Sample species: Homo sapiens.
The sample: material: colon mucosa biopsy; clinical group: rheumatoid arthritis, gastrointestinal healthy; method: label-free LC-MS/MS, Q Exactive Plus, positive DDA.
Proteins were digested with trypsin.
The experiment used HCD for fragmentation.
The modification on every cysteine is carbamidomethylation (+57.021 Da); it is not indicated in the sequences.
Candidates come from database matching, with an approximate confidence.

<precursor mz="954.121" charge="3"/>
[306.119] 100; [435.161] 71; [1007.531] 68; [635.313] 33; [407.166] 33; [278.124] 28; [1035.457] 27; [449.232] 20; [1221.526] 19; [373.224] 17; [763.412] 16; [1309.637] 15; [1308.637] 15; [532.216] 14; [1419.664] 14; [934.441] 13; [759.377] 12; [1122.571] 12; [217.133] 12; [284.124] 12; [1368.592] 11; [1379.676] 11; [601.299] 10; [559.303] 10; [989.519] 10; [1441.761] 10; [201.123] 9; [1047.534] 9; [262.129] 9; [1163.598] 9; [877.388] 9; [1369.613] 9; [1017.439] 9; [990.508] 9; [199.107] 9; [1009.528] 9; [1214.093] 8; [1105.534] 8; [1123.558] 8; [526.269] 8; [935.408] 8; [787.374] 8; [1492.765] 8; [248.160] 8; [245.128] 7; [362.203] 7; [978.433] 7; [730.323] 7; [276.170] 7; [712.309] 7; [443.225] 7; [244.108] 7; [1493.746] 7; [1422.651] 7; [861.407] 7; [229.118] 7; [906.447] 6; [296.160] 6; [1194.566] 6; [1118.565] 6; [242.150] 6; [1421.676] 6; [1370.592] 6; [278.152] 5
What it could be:
  [-17.0265]-QGHEPPTFTGWFLAWDPFKWSNTK (99%)
Mods: cyclisation to pyroglutamate on the N-terminus | Formula: C139H182N32O35 | Intensity explained: 76% | Taxon: Homo sapiens | Neutral mass: 2859.341 Da | Stretches of unproven order: Q1-H3, P6-T7, P17-F18, T23-K24
Annotated peaks: 199.107 is int. PT; 217.133 is int. PF-28; 244.108 is int. GW; 245.128 is int. PF; 248.160 is y2; 276.170 is int. FK; 278.124 is a3; 278.152 is int. PPT-18; 296.160 is int. PPT; 306.119 is b3; 362.203 is y3; 373.224 is int. PFK; 407.166 is a4; 435.161 is b4; 443.225 is int. PPTF; 449.232 is y4; 532.216 is b5; 559.303 is int. PFKW; 601.299 is int. PPTFTG; 635.313 is y5; 712.309 is b7-18; 730.323 is b7; 763.412 is y6; 877.388 is b8; 978.433 is b9; 989.519 is y8-18; 990.508 is y8-17; 1007.531 is y8; 1017.439 is b10-18; 1035.457 is b10; 1105.534 is y9-17; 1122.571 is y9; 1221.526 is b11; 1308.637 is y10; 1309.637 is y10 13C; 1368.592 is b12; 1379.676 is y11; 1492.765 is y12